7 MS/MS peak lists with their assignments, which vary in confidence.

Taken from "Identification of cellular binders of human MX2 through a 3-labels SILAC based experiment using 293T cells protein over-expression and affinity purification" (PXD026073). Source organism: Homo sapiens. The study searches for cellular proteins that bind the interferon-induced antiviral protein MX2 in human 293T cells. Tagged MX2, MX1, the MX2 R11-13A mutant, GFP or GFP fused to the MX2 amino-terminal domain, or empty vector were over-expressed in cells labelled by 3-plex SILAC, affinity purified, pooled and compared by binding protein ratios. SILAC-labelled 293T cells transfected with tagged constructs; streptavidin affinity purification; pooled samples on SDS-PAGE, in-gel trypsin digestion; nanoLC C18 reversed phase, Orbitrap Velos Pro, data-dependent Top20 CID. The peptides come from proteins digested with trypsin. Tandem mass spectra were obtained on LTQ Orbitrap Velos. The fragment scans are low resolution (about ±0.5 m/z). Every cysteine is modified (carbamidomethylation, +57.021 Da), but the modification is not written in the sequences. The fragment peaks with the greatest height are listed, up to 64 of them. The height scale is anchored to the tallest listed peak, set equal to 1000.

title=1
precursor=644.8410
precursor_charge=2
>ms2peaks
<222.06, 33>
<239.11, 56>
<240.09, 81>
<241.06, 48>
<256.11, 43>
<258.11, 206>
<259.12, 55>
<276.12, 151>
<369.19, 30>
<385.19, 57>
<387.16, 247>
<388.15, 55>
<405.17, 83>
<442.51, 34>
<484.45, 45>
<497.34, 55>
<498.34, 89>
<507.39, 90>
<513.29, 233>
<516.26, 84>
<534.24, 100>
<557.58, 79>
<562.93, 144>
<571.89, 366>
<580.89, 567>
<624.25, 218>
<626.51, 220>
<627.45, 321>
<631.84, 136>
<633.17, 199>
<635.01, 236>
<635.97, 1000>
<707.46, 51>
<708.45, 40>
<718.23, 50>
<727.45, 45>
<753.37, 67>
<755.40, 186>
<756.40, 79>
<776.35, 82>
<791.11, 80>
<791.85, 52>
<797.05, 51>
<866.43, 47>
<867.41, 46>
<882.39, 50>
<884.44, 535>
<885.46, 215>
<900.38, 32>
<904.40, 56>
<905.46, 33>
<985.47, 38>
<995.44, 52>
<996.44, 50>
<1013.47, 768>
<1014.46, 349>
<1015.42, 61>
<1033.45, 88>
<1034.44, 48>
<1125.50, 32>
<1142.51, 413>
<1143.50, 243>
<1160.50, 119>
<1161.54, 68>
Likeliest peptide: VREKELEEEK, probability 0.99
Annotated peaks:
ion	m/z
b2-NH3	239.11
b2	256.11
y2-H2O	258.11
y2	276.12
b3	385.19
y3-H2O	387.16
y3	405.17
b8^2	507.39
b4	513.29
y4-H2O	516.26
y4	534.24
b9^2	571.89
b5-H2O	624.25
parent-H2O^2	635.97
a6	727.45
b6	755.40
b6 M+1	756.40
y6	776.35
b7-H2O	866.43
b7	884.44
b7 M+1	885.46
y7	904.40
y7 M+1	905.46
a8	985.47
b8-H2O	995.44
b8	1013.47
b8 M+1	1014.46
y8	1033.45
y8 M+1	1034.44
b9-NH3	1125.50
b9	1142.51
b9 M+1	1143.50

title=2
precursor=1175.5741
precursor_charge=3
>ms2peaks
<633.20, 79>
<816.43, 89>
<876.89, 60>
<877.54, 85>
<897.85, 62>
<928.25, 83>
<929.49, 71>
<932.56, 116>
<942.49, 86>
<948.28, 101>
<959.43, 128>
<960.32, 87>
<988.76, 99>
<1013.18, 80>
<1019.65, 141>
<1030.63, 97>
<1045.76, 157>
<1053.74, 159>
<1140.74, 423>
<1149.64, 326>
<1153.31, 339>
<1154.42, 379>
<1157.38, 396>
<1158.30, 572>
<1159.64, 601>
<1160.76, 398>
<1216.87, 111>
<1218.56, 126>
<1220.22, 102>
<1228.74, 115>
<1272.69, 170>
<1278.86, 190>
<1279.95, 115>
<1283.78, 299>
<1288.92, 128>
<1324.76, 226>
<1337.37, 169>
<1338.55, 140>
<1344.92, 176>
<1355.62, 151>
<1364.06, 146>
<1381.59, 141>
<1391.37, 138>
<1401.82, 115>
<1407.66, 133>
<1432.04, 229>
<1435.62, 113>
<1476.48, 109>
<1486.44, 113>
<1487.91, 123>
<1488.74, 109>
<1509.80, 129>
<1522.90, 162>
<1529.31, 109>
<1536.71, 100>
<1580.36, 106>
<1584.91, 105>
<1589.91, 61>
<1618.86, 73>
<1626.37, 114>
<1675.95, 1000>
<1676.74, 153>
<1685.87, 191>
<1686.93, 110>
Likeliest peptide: FPDMAANVIPVLM[+15.9949]EFLSDNNEAAAADVLEFVR, probability 0.60; or other, probability 0.40
Annotated peaks:
ion	m/z
b6	633.20
y7	877.54
b9-NH3	942.49
y8	948.28
b9	959.43
b9 M+1	960.32
y9	1019.65
b22^2	1218.56
y12-H2O	1272.69
y23^2	1283.78
b25^2	1324.76
b27^2	1432.04
b30^2	1626.37
b31^2	1675.95

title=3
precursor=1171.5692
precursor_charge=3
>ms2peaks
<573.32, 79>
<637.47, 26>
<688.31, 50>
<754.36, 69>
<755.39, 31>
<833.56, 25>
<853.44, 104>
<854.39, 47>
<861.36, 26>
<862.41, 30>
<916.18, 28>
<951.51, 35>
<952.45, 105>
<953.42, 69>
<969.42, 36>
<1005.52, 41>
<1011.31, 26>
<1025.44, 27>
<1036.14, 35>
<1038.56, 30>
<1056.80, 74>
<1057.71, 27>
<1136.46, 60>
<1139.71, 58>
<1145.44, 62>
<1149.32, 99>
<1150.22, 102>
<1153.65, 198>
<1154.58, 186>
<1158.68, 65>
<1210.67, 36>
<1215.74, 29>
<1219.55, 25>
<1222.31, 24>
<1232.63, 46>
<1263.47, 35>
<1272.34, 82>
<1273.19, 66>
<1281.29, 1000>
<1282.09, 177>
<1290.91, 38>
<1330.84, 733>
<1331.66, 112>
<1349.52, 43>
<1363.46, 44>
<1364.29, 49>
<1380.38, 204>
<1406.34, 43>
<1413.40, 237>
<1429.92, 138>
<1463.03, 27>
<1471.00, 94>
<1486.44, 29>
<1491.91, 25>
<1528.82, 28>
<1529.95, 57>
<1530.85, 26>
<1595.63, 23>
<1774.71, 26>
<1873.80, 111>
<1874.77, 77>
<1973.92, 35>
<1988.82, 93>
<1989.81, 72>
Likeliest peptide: [-17.0265]-QETISLVVVPSNVDIATTEALSM[+15.9949]AQEVDPEGDR, probability 0.90
Annotated peaks:
ion	m/z
y5	573.32
y6	688.31
b7	754.36
b7 M+1	755.39
b8	853.44
b8 M+1	854.39
y8	916.18
b9	952.45
b9 M+1	953.42
b11	1136.46
y24-H2O^2	1272.34
y24^2	1281.29
y25^2	1330.84
y12	1349.52
y26^2	1380.38
b27^2	1413.40
y27^2	1429.92
b28^2	1471.00
y28^2	1486.44
y29^2	1529.95

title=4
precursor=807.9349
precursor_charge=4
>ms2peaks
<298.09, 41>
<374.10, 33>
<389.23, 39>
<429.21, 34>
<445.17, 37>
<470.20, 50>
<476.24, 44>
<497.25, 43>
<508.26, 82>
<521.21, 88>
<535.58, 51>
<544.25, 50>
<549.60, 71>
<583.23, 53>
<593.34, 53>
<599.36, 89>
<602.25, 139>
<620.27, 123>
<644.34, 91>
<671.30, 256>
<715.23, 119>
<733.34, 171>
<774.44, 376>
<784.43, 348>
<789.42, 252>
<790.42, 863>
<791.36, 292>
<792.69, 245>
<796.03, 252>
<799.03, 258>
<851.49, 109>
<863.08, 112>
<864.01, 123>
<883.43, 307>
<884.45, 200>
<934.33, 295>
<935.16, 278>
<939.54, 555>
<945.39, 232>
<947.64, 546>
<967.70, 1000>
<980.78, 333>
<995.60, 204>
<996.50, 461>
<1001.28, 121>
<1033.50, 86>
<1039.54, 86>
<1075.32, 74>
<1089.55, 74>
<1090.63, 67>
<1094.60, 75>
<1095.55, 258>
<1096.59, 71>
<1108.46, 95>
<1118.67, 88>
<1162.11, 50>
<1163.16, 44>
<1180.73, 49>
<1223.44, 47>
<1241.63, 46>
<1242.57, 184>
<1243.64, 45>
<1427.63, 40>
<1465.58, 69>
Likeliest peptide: TIFTSPVTPEELLYTDATVIPHLMALLSR, probability 0.35; or ALLSTPNGAPEGTTTEISYEITPRIRVWR, probability 0.10; or other, probability 0.55
Annotated peaks under the best match:
ion	m/z
b4-H2O	445.17
y4-H2O	470.20
y22^2	1242.57
b26^2	1427.63

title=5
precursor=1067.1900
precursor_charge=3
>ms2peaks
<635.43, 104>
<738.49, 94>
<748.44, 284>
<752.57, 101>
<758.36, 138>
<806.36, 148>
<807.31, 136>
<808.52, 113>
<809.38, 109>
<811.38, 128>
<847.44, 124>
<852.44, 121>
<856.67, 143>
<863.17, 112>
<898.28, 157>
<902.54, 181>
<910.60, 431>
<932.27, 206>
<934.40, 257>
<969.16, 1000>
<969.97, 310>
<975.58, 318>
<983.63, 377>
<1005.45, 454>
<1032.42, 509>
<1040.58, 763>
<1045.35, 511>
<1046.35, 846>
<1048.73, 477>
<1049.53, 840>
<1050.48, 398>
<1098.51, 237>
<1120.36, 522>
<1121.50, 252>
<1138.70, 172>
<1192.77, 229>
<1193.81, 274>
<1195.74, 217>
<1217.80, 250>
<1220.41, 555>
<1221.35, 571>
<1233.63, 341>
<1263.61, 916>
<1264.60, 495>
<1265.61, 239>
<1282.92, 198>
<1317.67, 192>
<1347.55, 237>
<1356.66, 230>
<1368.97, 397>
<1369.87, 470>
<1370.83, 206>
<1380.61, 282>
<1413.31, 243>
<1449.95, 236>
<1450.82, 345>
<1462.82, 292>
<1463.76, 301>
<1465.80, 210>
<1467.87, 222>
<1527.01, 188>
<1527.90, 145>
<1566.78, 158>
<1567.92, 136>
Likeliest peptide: VPVSEGLEHSDLPDGTGEFLDAWLM[+15.9949]LVEK, probability 0.99
Annotated peaks:
ion	m/z
y5	635.43
b14^2	738.49
y6	748.44
b8	811.38
y15^2	863.17
b18^2	910.60
y7	934.40
y17^2	969.16
y8	1005.45
b20^2	1040.58
b21^2	1098.51
y9	1120.36
y9 M+1	1121.50
y10	1233.63
b12	1263.61
b12 M+1	1264.60
b25^2	1356.66
y11	1380.61
b26^2	1413.31
b27^2	1462.82
y13	1566.78
y13 M+1	1567.92

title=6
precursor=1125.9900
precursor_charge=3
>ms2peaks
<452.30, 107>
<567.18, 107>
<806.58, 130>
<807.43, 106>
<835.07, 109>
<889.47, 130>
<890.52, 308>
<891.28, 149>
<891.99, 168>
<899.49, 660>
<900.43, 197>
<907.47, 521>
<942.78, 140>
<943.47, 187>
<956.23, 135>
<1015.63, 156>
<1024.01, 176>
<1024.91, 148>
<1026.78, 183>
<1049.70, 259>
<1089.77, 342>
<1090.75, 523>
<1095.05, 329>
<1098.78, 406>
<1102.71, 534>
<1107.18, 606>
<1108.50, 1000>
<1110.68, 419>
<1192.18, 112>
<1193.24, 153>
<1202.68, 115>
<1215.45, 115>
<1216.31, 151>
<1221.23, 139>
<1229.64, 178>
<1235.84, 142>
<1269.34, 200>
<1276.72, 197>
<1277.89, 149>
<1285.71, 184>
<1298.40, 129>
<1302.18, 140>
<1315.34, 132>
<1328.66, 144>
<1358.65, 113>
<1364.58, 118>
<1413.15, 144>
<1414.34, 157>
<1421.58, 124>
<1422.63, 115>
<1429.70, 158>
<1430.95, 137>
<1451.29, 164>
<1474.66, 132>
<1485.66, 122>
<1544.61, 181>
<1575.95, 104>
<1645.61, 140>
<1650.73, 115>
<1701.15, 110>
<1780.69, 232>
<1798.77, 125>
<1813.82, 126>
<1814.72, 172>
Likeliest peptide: unassigned

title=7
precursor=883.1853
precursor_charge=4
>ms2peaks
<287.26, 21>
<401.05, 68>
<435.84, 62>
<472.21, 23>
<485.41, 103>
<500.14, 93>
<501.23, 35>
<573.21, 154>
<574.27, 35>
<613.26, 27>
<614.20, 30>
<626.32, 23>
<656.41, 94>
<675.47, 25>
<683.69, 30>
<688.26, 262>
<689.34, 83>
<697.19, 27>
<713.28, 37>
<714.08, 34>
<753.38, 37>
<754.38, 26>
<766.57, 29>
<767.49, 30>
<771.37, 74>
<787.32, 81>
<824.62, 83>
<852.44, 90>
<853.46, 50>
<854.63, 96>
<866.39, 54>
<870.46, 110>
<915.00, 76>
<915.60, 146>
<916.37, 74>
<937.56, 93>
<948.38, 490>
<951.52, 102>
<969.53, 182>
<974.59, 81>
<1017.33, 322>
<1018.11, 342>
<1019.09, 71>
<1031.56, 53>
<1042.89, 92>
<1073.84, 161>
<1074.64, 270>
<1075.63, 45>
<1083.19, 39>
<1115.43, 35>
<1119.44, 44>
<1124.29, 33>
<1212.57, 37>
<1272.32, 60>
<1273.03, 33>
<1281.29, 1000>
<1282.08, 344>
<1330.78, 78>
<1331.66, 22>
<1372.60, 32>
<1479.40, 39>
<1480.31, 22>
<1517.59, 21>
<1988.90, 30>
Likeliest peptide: QETISLVVVPSNVDIATTEALSM[+15.9949]AQEVDPEGDR, probability 0.90
Annotated peaks:
ion	m/z
y5^2	287.26
b4	472.21
b9^2	485.41
y5	573.21
y5 M+1	574.27
y12^2	675.47
y6	688.26
y6 M+1	689.34
b7-H2O	753.38
y14^2	767.49
b7	771.37
y7	787.32
b16-H2O^2	824.62
b8-H2O	852.44
b8	870.46
b9-H2O	951.52
b9	969.53
y20-H2O^2 or y20-NH3^2	1073.84
y10	1115.43
y24^2	1281.29
y25^2	1330.78
b28^2	1479.40